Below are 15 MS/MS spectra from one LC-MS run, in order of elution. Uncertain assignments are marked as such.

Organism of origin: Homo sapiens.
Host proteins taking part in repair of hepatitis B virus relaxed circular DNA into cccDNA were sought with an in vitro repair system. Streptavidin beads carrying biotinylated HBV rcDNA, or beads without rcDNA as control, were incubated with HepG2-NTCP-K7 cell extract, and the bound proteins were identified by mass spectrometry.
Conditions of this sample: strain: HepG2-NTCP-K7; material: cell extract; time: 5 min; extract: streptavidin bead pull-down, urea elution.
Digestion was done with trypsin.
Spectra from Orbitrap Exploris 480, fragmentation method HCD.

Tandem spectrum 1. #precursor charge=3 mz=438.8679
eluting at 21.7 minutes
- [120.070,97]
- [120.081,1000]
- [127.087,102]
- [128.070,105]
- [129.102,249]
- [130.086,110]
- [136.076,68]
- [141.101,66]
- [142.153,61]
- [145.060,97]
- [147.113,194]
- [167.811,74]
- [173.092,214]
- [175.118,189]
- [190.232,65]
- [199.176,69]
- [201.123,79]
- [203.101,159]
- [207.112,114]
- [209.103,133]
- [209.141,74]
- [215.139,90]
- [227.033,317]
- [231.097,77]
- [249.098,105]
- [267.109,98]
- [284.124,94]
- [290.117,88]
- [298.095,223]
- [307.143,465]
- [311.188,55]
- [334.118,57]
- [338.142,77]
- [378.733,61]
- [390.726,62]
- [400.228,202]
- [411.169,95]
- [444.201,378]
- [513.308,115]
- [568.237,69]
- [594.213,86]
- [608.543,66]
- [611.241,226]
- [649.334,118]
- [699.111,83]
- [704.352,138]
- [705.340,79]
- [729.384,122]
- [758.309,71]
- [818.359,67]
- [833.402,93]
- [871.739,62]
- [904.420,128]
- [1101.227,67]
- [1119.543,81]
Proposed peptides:
1. (carb)-TEHAEFLHC(cam)K (0.85)
Formula: C56H83N17O18S
Calculated mass: 1313.5823 Da
Source protein: Dynamin-2 (DNM2, P50570)
Matched peaks:
- Imm-F, 120.081
- y_1-H2O, 129.102
- y_1-NH3, 130.086
- b_1, 145.060
- y_1, 147.113
- int. HA, 209.103
- int. EH-H2O, 249.098
- int. EH, 267.109
- y_2-NH3, 290.117
- int. HC(cam), 298.095
- y_2, 307.143
- y_3, 444.201
- b_5, 611.241
- y_5, 704.352
- b_6, 758.309
- y_6, 833.402

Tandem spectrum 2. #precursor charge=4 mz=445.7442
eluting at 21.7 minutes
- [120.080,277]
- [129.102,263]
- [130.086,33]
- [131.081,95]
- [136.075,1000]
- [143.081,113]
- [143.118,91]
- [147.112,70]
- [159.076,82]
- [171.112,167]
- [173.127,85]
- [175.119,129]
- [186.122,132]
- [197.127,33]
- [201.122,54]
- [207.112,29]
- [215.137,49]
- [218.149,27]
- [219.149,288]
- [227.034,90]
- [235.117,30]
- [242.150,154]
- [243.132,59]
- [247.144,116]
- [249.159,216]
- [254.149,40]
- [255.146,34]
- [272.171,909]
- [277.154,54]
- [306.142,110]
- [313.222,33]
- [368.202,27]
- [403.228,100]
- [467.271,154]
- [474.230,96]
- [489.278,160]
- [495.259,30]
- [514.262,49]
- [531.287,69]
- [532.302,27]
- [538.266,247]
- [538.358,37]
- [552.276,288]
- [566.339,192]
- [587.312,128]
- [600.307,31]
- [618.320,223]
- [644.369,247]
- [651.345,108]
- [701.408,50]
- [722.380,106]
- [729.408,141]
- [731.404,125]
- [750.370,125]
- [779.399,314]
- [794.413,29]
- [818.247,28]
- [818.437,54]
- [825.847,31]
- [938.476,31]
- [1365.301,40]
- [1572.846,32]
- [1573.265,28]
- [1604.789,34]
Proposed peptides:
1. (carb)-RPAVVYIGSAGKPHER (0.65)
Matched peaks:
- Imm-Y, 136.075
- y_1, 175.119
- b_3, 368.202
- b_4, 467.271
- y_4, 538.266
- b_5, 566.339
- a_6, 701.408
- b_6, 729.408
- y_7, 794.413
- y_9, 938.476

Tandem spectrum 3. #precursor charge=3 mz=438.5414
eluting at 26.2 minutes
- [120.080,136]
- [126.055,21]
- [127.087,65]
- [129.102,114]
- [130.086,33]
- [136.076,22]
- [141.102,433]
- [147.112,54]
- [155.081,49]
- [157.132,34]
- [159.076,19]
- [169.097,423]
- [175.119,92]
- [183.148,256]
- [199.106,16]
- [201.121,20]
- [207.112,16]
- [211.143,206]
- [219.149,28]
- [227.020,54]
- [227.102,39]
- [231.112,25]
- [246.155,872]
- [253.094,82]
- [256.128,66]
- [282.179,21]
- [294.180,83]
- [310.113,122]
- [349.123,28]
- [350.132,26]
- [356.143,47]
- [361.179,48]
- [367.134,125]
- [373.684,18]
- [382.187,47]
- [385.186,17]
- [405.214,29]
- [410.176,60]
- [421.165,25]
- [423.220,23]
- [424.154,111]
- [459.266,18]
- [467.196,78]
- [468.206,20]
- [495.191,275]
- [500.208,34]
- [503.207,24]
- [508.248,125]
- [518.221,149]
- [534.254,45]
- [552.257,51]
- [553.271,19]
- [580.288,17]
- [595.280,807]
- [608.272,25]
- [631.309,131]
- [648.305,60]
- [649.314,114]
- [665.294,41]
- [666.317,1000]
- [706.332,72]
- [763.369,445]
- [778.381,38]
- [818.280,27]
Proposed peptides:
1. (cam)-DHGGALGPEEFK (0.60)
2. DH(cam)GGALGPEEFK (0.15)
These differ only in where the modification sits.
Matched peaks, assuming the first:
- Imm-F, 120.080
- y_1-H2O, 129.102
- y_1-NH3, 130.086
- y_1, 147.112
- y_2, 294.180
- b_2, 310.113
- b_3-H2O, 349.123
- b_3, 367.134
- y_3-H2O, 405.214
- y_3, 423.220
- b_4, 424.154
- a_5, 467.196
- b_5, 495.191
- y_4-H2O, 534.254
- y_4, 552.257
- b_6, 608.272
- y_5-H2O, 631.309
- y_5, 649.314
- b_7, 665.294
- y_6, 706.332

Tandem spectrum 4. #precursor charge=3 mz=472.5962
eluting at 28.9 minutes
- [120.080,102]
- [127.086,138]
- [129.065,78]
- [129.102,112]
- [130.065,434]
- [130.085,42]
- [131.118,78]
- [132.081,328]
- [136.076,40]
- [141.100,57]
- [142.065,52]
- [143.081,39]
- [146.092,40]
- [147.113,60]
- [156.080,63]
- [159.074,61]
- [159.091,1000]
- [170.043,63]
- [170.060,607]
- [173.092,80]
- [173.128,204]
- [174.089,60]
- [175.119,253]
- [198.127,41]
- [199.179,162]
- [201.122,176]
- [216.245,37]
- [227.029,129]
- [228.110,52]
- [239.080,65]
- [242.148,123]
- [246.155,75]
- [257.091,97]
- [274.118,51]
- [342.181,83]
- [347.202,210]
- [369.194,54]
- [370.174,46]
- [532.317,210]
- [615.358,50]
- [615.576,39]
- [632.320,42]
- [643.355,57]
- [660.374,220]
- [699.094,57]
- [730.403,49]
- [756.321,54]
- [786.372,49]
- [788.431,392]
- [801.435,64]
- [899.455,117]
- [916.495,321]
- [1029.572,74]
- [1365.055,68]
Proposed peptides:
1. WSLLQQQK(cam)TAR (0.90)
Formula: C62H102N20O18
Calculated mass: 1414.7681 Da
Source protein: Keratin, type II cytoskeletal 8 (KRT8, P05787)
Matched peaks:
- Imm-W, 159.091
- int. TA, 173.092
- int. SL-CO, 173.128
- y_1, 175.119
- int. SL, 201.122
- int. LQ, 242.148
- y_2, 246.155
- b_2, 274.118
- y_3, 347.202
- b_3-H2O, 369.194
- y_4, 532.317
- y_5-NH3, 643.355
- y_5, 660.374
- y_6, 788.431
- y_7-NH3, 899.455
- y_7, 916.495
- y_8, 1029.572

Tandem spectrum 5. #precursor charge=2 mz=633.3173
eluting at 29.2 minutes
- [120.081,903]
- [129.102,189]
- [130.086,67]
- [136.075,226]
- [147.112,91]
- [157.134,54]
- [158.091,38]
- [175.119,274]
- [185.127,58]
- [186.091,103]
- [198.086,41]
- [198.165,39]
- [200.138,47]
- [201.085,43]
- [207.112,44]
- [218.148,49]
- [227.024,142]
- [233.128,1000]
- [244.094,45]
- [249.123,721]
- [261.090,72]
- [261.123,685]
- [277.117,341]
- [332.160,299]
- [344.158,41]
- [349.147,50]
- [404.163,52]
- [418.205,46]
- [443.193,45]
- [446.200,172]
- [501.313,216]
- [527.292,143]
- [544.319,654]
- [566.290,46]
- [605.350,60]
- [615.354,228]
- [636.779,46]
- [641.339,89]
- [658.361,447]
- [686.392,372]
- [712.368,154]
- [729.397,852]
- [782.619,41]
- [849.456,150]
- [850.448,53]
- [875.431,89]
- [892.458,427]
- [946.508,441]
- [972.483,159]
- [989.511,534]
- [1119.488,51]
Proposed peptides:
1. FEPYANPTK(carb)R (0.90)
Formula: C57H84N16O17
Calculated mass: 1264.6200 Da
Source protein: Heterogeneous nuclear ribonucleoprotein M (HNRNPM, P52272)
Matched peaks:
- Imm-F, 120.081
- Imm-Y, 136.075
- y_1-NH3, 158.091
- y_1, 175.119
- int. PY-CO, 233.128
- a_2, 249.123
- int. PY, 261.123
- b_2, 277.117
- int. PYA, 332.160
- int. YAN, 349.147
- int. PYAN, 446.200
- y_4-NH3, 527.292
- y_4, 544.319
- y_5-NH3, 641.339
- y_5, 658.361
- y_6-NH3, 712.368
- y_6, 729.397
- y_7-NH3, 875.431
- y_7, 892.458
- y_8-NH3, 972.483
- y_8, 989.511

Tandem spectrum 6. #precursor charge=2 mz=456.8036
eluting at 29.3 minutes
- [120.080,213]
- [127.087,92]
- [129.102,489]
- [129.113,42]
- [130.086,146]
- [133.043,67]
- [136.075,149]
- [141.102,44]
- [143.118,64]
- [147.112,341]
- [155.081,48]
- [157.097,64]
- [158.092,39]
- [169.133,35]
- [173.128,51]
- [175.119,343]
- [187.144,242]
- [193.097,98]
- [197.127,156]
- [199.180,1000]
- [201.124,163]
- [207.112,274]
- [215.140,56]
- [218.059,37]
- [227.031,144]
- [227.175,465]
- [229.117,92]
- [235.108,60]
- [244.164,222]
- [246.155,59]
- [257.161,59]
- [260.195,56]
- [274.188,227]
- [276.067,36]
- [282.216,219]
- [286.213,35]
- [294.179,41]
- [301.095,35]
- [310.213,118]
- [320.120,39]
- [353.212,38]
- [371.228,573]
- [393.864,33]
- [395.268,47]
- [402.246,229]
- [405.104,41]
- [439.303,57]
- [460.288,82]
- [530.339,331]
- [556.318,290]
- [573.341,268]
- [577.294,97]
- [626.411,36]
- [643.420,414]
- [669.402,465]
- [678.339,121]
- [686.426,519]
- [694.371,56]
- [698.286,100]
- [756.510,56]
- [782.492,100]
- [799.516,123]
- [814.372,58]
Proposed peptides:
1. LLIK(carb)QVR (0.90)
Formula: C41H77N13O10
Calculated mass: 911.5916 Da
Source protein: Myosin-10 (MYH10, P35580)
Matched peaks:
- Imm-R, 129.113
- y_1-NH3, 158.092
- y_1, 175.119
- a_2, 199.180
- b_2, 227.175
- y_2-NH3, 257.161
- y_2, 274.188
- y_3, 402.246
- y_4-NH3, 556.318
- y_4, 573.341
- y_5-NH3, 669.402
- y_5, 686.426
- y_6-NH3, 782.492
- y_6, 799.516

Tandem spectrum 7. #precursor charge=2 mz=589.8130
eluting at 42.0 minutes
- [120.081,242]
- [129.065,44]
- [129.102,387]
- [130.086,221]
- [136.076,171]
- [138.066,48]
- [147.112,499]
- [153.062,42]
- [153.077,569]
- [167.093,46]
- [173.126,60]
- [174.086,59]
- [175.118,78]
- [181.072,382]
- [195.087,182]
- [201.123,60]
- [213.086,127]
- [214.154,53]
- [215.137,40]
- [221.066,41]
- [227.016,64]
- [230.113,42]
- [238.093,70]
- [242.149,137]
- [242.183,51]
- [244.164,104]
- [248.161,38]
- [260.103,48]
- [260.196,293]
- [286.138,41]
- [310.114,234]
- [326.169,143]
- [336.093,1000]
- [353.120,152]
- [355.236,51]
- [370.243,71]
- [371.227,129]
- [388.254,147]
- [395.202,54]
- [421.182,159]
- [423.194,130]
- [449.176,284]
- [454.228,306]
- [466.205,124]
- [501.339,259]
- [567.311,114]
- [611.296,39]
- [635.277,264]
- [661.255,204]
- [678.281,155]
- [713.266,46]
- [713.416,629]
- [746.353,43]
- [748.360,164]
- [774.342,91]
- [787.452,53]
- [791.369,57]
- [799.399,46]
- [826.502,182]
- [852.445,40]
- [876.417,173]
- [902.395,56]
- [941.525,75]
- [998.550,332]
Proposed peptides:
1. (carb)-HGDLPDIQIK (0.90)
Formula: C51H83N15O17
Calculated mass: 1177.6091 Da
Source protein: DNA-dependent protein kinase catalytic subunit (PRKDC, P78527)
Matched peaks:
- y_1-H2O, 129.102
- y_1-NH3, 130.086
- y_1, 147.112
- a_1, 153.077
- b_1, 181.072
- int. PD, 213.086
- int. IQ-CO, 214.154
- b_2, 238.093
- int. IQ, 242.149
- y_2-H2O, 242.183
- y_2, 260.196
- int. GDL, 286.138
- int. DLP, 326.169
- b_3, 353.120
- int. IQI, 355.236
- y_3-H2O, 370.243
- y_3-NH3, 371.227
- y_3, 388.254
- int. PDIQ, 454.228
- b_4, 466.205
- y_4, 501.339
- int. PDIQI, 567.311
- b_6, 678.281
- y_6, 713.416
- b_7, 791.369
- y_7, 826.502
- b_8-NH3, 902.395
- y_8, 941.525
- y_9, 998.550

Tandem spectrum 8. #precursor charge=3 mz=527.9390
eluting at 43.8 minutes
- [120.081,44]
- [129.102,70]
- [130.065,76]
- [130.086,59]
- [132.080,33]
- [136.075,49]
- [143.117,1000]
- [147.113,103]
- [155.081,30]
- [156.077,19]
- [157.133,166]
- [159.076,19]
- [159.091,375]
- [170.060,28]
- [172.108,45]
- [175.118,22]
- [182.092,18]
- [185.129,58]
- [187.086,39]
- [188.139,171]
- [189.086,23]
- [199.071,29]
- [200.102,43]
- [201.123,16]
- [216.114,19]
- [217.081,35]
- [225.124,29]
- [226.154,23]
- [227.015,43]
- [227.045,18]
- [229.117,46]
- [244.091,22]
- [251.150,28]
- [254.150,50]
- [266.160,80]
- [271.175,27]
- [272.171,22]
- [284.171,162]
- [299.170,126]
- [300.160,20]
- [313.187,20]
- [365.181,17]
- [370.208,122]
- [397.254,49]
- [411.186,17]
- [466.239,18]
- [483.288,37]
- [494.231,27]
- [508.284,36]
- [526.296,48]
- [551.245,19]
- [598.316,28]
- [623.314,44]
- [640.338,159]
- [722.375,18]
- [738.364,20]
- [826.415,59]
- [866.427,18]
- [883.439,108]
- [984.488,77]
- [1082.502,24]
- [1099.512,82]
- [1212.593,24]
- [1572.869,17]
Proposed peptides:
1. (cam)-LQALDTGWNELHK (0.75)
Matched peaks:
- y_1-H2O, 129.102
- y_1-NH3, 130.086
- a_1, 143.117
- y_1, 147.113
- int. AL-CO, 157.133
- int. TG, 159.076
- Imm-W, 159.091
- int. QA-CO, 172.108
- int. AL, 185.129
- int. DT-CO, 189.086
- int. DT-H2O, 199.071
- int. QA, 200.102
- int. LD-CO, 201.123
- int. DT, 217.081
- int. LD, 229.117
- int. NE, 244.091
- int. LH, 251.150
- y_2-H2O, 266.160
- a_2, 271.175
- y_2, 284.171
- b_2, 299.170
- int. QAL, 313.187
- b_3, 370.208
- y_3, 397.254
- b_4, 483.288
- int. NELH, 494.231
- y_4-H2O, 508.284
- y_4, 526.296
- b_5, 598.316
- y_5-NH3, 623.314
- y_5, 640.338
- y_6, 826.415
- y_7, 883.439
- y_8, 984.488
- y_9, 1099.512
- y_10, 1212.593

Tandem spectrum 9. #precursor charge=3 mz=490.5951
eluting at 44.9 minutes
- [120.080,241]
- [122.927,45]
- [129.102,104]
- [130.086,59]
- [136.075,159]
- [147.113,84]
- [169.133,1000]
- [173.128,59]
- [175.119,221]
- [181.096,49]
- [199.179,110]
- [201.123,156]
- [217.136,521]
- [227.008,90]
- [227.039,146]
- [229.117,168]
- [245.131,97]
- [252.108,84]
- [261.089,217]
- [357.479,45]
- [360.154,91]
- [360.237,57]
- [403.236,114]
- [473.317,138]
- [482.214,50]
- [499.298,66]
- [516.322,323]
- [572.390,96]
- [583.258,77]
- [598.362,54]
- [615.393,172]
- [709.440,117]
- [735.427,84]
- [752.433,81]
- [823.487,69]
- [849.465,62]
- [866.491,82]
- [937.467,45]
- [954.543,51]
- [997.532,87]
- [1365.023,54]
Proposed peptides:
1. LMEVMNHVLGK(carb)R (0.85)
Formula: C62H108N20O17S2
Calculated mass: 1468.7643 Da
Source protein: Villin-1 (VIL1, P09327)
Matched peaks:
- y_1, 175.119
- a_2, 217.136
- b_2, 245.131
- int. MEV, 360.154
- y_3, 403.236
- int. VMNH, 482.214
- y_4-NH3, 499.298
- y_4, 516.322
- y_5-NH3, 598.362
- y_5, 615.393
- y_6-NH3, 735.427
- y_7-NH3, 849.465
- y_7, 866.491
- y_8, 997.532

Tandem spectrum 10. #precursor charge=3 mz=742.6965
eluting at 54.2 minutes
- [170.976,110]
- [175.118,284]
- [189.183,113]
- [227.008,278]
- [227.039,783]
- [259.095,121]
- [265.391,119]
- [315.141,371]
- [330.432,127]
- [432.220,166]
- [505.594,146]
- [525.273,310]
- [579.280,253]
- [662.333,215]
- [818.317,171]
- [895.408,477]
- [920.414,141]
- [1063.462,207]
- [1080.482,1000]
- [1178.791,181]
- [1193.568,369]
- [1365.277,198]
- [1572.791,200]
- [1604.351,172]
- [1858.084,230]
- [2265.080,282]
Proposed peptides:
1. (carb)-RDPLHEELLGQGC(cam)VFQER (0.85)
Formula: C94H148N30O31S
Calculated mass: 2225.0647 Da
Source protein: Sarcosine dehydrogenase, mitochondrial (SARDH, Q9UL12)
Matched peaks:
- y_1, 175.118
- b_2, 315.141
- y_3, 432.220
- b_4, 525.273
- y_4, 579.280
- b_5, 662.333
- y_7, 895.408
- b_7, 920.414
- y_9-NH3, 1063.462
- y_9, 1080.482
- y_10, 1193.568

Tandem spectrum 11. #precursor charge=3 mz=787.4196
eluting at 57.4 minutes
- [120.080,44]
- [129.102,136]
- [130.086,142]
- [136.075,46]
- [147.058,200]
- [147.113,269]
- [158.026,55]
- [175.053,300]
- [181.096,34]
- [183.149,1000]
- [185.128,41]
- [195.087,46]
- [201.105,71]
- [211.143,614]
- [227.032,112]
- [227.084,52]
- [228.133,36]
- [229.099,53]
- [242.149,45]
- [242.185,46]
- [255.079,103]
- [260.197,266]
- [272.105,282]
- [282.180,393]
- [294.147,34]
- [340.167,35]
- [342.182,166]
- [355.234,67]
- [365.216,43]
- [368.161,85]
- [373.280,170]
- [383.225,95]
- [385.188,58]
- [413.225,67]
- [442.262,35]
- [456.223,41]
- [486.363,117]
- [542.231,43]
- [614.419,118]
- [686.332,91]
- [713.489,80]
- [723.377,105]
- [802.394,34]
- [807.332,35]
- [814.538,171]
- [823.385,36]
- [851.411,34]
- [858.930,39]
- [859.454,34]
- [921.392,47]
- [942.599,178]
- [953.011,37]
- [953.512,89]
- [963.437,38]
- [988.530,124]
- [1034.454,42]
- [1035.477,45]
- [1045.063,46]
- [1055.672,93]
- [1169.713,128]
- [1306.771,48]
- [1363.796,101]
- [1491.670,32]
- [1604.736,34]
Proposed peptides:
1. (carb)-MPLATSTDHGHNLQTVQLLIK (0.85)
Formula: C102H170N30O32S
Calculated mass: 2359.2318 Da
Source protein: Spectrin beta chain, non-erythrocytic 1 (SPTBN1, Q01082)
Matched peaks:
- y_1-H2O, 129.102
- y_1-NH3, 130.086
- a_1, 147.058
- y_1, 147.113
- b_1, 175.053
- int. PL-CO, 183.149
- int. LA, 185.128
- int. HG, 195.087
- int. PL, 211.143
- int. NL, 228.133
- int. LQ, 242.149
- y_2-H2O, 242.185
- y_2, 260.197
- b_2, 272.105
- int. PLA, 282.180
- int. QLL, 355.234
- y_3, 373.280
- int. PLAT, 383.225
- b_3, 385.188
- int. LQTV, 442.262
- b_4, 456.223
- y_4, 486.363
- y_5, 614.419
- y_6, 713.489
- y_7, 814.538
- y_8, 942.599
- y_17²⁺, 953.011
- y_18²⁺, 988.530
- y_19²⁺, 1045.063
- y_9, 1055.672
- y_10, 1169.713
- y_11, 1306.771
- y_12, 1363.796

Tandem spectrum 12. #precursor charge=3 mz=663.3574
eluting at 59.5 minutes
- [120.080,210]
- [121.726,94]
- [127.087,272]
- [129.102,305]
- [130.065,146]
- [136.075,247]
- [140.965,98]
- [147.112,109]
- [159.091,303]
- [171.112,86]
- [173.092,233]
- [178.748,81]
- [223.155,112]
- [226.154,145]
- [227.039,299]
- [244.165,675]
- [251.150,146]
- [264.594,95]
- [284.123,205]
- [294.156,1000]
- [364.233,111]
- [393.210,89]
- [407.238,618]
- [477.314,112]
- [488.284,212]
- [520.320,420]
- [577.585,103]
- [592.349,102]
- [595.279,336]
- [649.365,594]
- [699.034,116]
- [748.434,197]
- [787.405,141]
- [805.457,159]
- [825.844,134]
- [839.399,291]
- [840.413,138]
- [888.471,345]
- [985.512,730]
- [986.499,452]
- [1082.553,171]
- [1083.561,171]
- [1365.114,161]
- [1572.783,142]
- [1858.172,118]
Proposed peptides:
1. (carb)-LHIIEVGTPPTGNQPFPK (0.90)
Formula: C91H142N24O26
Calculated mass: 1987.0527 Da
Source protein: Clathrin heavy chain 1 (CLTC, Q00610)
Matched peaks:
- Imm-F, 120.080
- a_1, 129.102
- y_1, 147.112
- int. HI-CO, 223.155
- y_2-H2O, 226.154
- y_2, 244.165
- int. HI, 251.150
- b_2, 294.156
- int. HII, 364.233
- b_3, 407.238
- y_4, 488.284
- b_4, 520.320
- int. PPTGNQ, 595.279
- b_5, 649.365
- b_6, 748.434
- y_7, 787.405
- b_7, 805.457
- y_8, 888.471
- y_9, 985.512
- y_10, 1082.553
- y_10 13C, 1083.561

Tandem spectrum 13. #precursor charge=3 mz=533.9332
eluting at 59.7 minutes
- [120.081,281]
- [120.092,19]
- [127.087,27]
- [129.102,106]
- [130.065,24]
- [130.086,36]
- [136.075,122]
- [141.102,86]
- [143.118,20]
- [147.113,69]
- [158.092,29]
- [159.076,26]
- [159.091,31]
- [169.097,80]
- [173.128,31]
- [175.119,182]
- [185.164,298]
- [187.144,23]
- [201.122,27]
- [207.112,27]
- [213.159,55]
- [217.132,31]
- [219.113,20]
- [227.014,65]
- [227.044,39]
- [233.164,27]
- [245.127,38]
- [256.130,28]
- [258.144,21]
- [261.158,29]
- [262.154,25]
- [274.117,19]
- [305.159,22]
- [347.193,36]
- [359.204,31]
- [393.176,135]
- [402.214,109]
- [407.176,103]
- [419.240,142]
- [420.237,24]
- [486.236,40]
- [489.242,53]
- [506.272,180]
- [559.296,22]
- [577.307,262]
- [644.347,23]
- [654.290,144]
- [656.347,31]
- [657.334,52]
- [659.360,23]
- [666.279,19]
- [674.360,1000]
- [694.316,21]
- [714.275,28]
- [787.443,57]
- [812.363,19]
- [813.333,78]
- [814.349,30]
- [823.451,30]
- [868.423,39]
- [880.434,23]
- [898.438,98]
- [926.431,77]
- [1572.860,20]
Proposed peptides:
1. VLFASQEIPASPFR with a calcium ion in place of two protons (+37.947 Da); the site is not settled (0.90)
Source protein: Filamin-B (FLNB, O75369)
Matched peaks:
- Imm-F, 120.081
- int. PA-CO, 141.102
- y_1-NH3, 158.092
- int. AS, 159.076
- int. PA, 169.097
- y_1, 175.119
- a_2, 185.164
- b_2, 213.159
- int. FA, 219.113
- int. LF-CO, 233.164
- y_4-NH3²⁺, 245.127
- int. PAS, 256.130
- int. LF, 261.158
- y_2-NH3, 305.159
- y_3-NH3, 402.214
- y_3, 419.240
- y_4-NH3, 489.242
- y_4, 506.272
- y_5-H2O, 559.296
- y_5, 577.307
- y_6-H2O, 656.347
- y_6-NH3, 657.334
- y_6, 674.360
- y_12²⁺, 694.316
- y_7, 787.443
- a_8, 898.438
- b_8, 926.431

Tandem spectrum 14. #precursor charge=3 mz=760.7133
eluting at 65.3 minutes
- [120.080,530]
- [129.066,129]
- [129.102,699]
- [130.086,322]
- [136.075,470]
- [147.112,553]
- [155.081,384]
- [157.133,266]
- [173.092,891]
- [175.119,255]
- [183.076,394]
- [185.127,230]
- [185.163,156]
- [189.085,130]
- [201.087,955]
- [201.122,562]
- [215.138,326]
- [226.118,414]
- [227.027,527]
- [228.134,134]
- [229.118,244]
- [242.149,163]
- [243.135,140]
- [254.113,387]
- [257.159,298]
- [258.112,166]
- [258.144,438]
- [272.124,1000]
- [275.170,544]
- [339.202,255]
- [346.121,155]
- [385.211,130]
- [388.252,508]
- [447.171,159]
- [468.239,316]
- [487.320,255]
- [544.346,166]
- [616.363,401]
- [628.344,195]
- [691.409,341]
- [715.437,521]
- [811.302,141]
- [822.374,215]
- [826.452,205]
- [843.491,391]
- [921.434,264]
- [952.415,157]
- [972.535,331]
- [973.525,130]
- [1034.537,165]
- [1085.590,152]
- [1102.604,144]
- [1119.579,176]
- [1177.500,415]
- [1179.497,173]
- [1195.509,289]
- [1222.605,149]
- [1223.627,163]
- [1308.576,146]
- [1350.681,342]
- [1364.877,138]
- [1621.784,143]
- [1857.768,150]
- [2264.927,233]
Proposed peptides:
1. EAALTSEEVGADLEQVEVLQK plus a sodium ion in place of a proton (+21.982 Da), site not determined (0.90)
Source protein: Spectrin alpha chain, non-erythrocytic 1 (SPTAN1, Q13813)
Matched peaks:
- int. GA, 129.066
- y_1-H2O, 129.102
- y_1-NH3, 130.086
- y_1, 147.112
- int. AL-CO, 157.133
- a_2, 173.092
- b_2-H2O, 183.076
- int. AL, 185.127
- int. TS, 189.085
- b_2, 201.087
- int. EV-CO, 201.122
- int. LT, 215.138
- int. QV, 228.134
- int. EV, 229.118
- int. LQ, 242.149
- int. LE, 243.135
- b_3-H2O, 254.113
- y_2-H2O, 257.159
- y_2-NH3, 258.144
- b_3, 272.124
- y_2, 275.170
- int. SEE, 346.121
- b_4, 385.211
- y_3, 388.252
- int. TSEE, 447.171
- b_5-H2O, 468.239
- y_4, 487.320
- y_5, 616.363
- y_6, 715.437
- y_7-NH3, 826.452
- y_7, 843.491
- y_8, 972.535
- b_12-H2O, 1177.500
- b_12, 1195.509
- y_10, 1222.605
- b_13, 1308.576
- y_12, 1350.681

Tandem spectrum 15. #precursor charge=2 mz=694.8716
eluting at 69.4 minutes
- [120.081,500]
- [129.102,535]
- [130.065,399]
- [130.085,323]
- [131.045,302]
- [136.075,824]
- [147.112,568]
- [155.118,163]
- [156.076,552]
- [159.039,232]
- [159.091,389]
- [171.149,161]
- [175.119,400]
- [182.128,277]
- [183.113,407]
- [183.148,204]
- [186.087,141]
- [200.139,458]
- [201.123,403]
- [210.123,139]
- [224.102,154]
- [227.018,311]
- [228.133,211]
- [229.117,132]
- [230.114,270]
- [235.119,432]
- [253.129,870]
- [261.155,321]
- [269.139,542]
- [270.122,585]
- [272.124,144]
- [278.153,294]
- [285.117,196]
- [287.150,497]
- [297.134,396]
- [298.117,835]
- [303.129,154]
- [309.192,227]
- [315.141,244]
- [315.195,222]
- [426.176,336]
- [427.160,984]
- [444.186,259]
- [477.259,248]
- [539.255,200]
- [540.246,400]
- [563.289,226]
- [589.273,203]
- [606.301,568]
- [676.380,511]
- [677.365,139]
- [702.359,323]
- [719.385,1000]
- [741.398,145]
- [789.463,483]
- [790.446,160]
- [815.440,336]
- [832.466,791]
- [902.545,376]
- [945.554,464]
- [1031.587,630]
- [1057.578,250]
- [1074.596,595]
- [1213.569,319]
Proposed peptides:
1. QWELLLEK(carb)MR (0.90)
Formula: C62H101N17O17S
Calculated mass: 1387.7282 Da
Source protein: Spectrin alpha chain, non-erythrocytic 1 (SPTAN1, Q13813)
Matched peaks:
- Imm-W, 159.091
- y_1, 175.119
- a_2, 287.150
- b_2-H2O, 297.134
- b_2-NH3, 298.117
- b_2, 315.141
- b_3-H2O, 426.176
- b_3-NH3, 427.160
- b_3, 444.186
- y_3, 477.259
- b_4-H2O, 539.255
- b_4-NH3, 540.246
- y_4-NH3, 589.273
- y_4, 606.301
- y_5-NH3, 702.359
- y_5, 719.385
- y_6-NH3, 815.440
- y_6, 832.466
- y_7, 945.554
- y_8-NH3, 1057.578
- y_8, 1074.596